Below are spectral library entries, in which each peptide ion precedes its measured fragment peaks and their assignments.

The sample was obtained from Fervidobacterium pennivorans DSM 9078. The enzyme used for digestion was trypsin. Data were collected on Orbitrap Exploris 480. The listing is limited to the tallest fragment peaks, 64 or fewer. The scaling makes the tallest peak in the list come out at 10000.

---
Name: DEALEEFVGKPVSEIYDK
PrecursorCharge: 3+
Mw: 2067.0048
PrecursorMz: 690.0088
mz_array: [120.081, 129.102, 130.086, 136.076, 147.113, 155.082, 157.133, 159.091, 169.133, 181.061, 185.128, 186.124, 187.107, 197.128, 199.071, 215.138, 217.082, 219.149, 226.553, 235.119, 243.134, 245.077, 249.123, 259.092, 262.140, 277.118, 285.192, 298.103, 314.171, 316.114, 372.177, 388.150, 403.212, 406.160, 413.200, 425.203, 443.211, 475.745, 519.247, 526.288, 538.288, 562.284, 590.283, 617.840, 618.330, 754.358, 755.892, 804.376, 811.411, 820.414, 820.915, 876.958, 912.474, 932.469, 950.482, 1078.569, 1135.599, 1163.658, 1164.655, 1191.648, 1192.656, 1234.672, 1381.728, 1382.729]
intensity_array: [1747, 3699, 550, 937, 1390, 351, 1257, 394, 525, 2079, 1138, 2253, 2147, 353, 1479, 586, 7607, 586, 1273, 912, 981, 10000, 348, 1296, 1484, 561, 442, 414, 595, 4197, 851, 483, 838, 1058, 617, 1471, 585, 469, 378, 614, 578, 359, 424, 385, 372, 1130, 797, 422, 412, 1273, 1434, 1093, 1259, 378, 6509, 511, 3228, 437, 454, 540, 652, 1109, 440, 506]
label: ["Imm-F", "y_1-H2O+", "y_1-NH3+", "Imm-Y", "y_1+", null, "internal AL-CO", null, "internal PV-CO", null, "internal AL", "internal GK", "internal VS", "internal PV", null, "internal LE-CO", "a_2+", null, null, null, "internal LE", "b_2+", "internal EF-CO", "internal EE", "y_2+", "internal EF", "internal VGK", "b_3-H2O+", "internal EAL", "b_3+", "internal LEE", "internal EEF-H2O", null, "internal EEF", "internal PVSE", "y_3+", "internal EALE", "y_8++", "internal LEEF", "internal PVSEI", "y_4+", null, null, "y_11++", null, "y_6+", "y_13++", null, "y_14-H2O++", "y_14++", "y_14++ 13C", "y_15++", "y_16++", "y_8-H2O+", "y_8+", "y_9+", "y_10+", null, null, null, null, "y_11+", "y_12+", "y_12+ 13C"]
How sure: very high, 99%

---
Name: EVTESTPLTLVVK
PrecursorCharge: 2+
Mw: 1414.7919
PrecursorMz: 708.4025
mz_array: [120.081, 129.102, 130.086, 136.075, 147.113, 156.102, 171.076, 171.113, 175.119, 183.112, 183.146, 185.093, 187.071, 197.128, 199.071, 201.123, 203.102, 211.107, 211.143, 213.087, 215.139, 226.541, 226.573, 229.118, 231.097, 233.165, 243.134, 246.181, 260.142, 284.160, 294.144, 294.182, 300.119, 312.155, 312.192, 318.130, 330.165, 345.249, 385.263, 401.165, 407.269, 423.186, 425.276, 441.196, 458.331, 461.293, 524.346, 559.384, 577.336, 595.354, 611.278, 623.414, 625.397, 694.424, 769.517, 870.566, 904.555, 921.573, 957.597, 1064.571, 1068.634, 1086.639, 1126.598, 1187.688]
intensity_array: [1492, 2480, 905, 1320, 1915, 470, 511, 328, 520, 2710, 487, 444, 367, 433, 341, 10000, 2281, 1656, 466, 1376, 833, 1022, 378, 3223, 3508, 424, 375, 1232, 955, 406, 1174, 493, 1150, 2720, 651, 707, 718, 889, 584, 558, 429, 828, 1105, 633, 819, 333, 1543, 921, 456, 332, 348, 657, 421, 392, 6924, 1819, 508, 450, 4600, 367, 331, 1538, 418, 2991]
label: [null, "y_1-H2O+", "y_1-NH3+", null, "y_1+", null, null, null, null, null, null, null, null, "internal LT-H2O", null, "a_2+", "internal TE-CO", "b_2-H2O+", "internal PL", "internal TE-H2O", "internal LT", null, null, "b_2+", "internal TE", null, null, "y_2+", null, null, null, "internal TPL-H2O", "internal TES-H2O", "b_3-H2O+", "internal TPL", "internal TES", "b_3+", "y_3+", "y_7++", null, null, null, "internal PLTL", "b_4-H2O+", "y_4+", null, "internal PLTLV", "y_5+", null, null, null, "internal PLTLVV", null, null, "y_7+", "y_8+", null, null, "y_9+", null, "y_10-H2O+", "y_10+", null, "y_11+"]
How sure: very high, 99%

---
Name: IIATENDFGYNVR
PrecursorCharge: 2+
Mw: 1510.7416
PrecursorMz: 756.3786
mz_array: [120.081, 129.102, 136.075, 145.097, 147.112, 148.060, 155.081, 157.133, 159.091, 173.092, 175.119, 185.128, 191.118, 199.180, 203.102, 219.113, 223.155, 226.545, 227.175, 231.097, 240.134, 251.150, 268.165, 274.187, 284.124, 286.176, 298.212, 303.203, 381.250, 388.230, 397.211, 460.166, 466.267, 484.218, 512.216, 531.198, 551.294, 582.310, 583.292, 608.314, 627.261, 634.293, 635.352, 747.390, 750.379, 849.445, 870.408, 967.421, 978.482, 984.452, 1035.509, 1095.479, 1096.479, 1113.493, 1163.599, 1197.518, 1214.544, 1259.616, 1260.606, 1267.572, 1268.561, 1285.579, 1398.671, 1399.657]
intensity_array: [1006, 2421, 850, 463, 233, 273, 527, 253, 472, 690, 1504, 429, 558, 10000, 456, 475, 1825, 849, 5728, 620, 679, 961, 385, 440, 569, 243, 1249, 350, 356, 839, 267, 254, 311, 269, 284, 243, 594, 305, 305, 2673, 488, 374, 420, 238, 244, 328, 1804, 437, 244, 4102, 1321, 577, 653, 2952, 288, 357, 4338, 264, 339, 845, 1134, 9810, 501, 329]
label: ["Imm-F", null, "Imm-Y", "internal AT-CO", null, null, "internal AT-H2O", "internal IA-CO", null, "internal AT", "y_1+", "internal IA", null, "a_2+", "internal TE-CO", null, null, null, "b_2+", "internal TE", null, null, "internal IAT-H2O", "y_2+", null, "internal IAT", "b_3+", null, "b_4-H2O+", "y_3+", null, "internal TEND", null, "y_8-NH3++", null, null, "y_4+", null, null, "y_5+", null, "y_11-H2O++", null, null, null, null, "y_7+", "y_8-NH3+", null, "y_8+", null, "y_9-H2O+", "y_9-H2O+ 13C", "y_9+", null, "y_10-NH3+", "y_10+", null, null, "y_11-H2O+", "y_11-NH3+", "y_11+", "y_12+", null]
How sure: very high, 99%

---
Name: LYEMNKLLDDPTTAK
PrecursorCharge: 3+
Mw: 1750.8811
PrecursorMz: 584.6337
mz_array: [120.081, 129.102, 130.065, 130.085, 133.043, 136.075, 141.102, 147.113, 159.091, 173.128, 175.119, 183.112, 185.129, 185.164, 187.144, 200.139, 201.120, 213.160, 215.140, 218.149, 226.118, 226.544, 228.134, 243.145, 244.165, 249.159, 260.197, 277.154, 293.112, 311.218, 389.252, 503.319, 517.298, 533.274, 536.265, 573.373, 576.326, 576.782, 612.311, 616.412, 632.325, 680.340, 688.399, 710.250, 716.395, 729.513, 730.349, 738.382, 747.349, 769.414, 787.453, 812.385, 820.402, 843.443, 860.434, 866.419, 888.517, 892.458, 910.472, 943.431, 949.450, 952.508, 955.528, 973.521]
intensity_array: [7295, 9067, 4077, 2001, 955, 10000, 1788, 4353, 4524, 1139, 1871, 931, 980, 2009, 1010, 1665, 930, 1467, 914, 983, 1976, 1707, 951, 1864, 950, 5811, 867, 1218, 1119, 921, 964, 1558, 4617, 994, 1053, 956, 1548, 1266, 1300, 1575, 1077, 1467, 2778, 930, 1248, 807, 812, 1111, 1615, 846, 2257, 1398, 1339, 958, 2798, 1396, 1554, 858, 813, 1707, 933, 848, 947, 2133]
label: [null, "y_1-H2O+", null, "y_1-NH3+", null, "Imm-Y", null, "y_1+", null, null, null, null, null, null, null, "y_2-H2O+", null, null, null, "y_2+", null, null, null, null, null, "a_2+", null, "b_2+", null, null, null, null, "y_5+", null, null, null, null, null, null, null, "y_6+", null, null, null, null, null, null, null, "y_7+", null, null, null, null, null, "y_8+", null, null, "b_7+", null, null, null, null, null, "y_9+"]
How sure: very high, 99%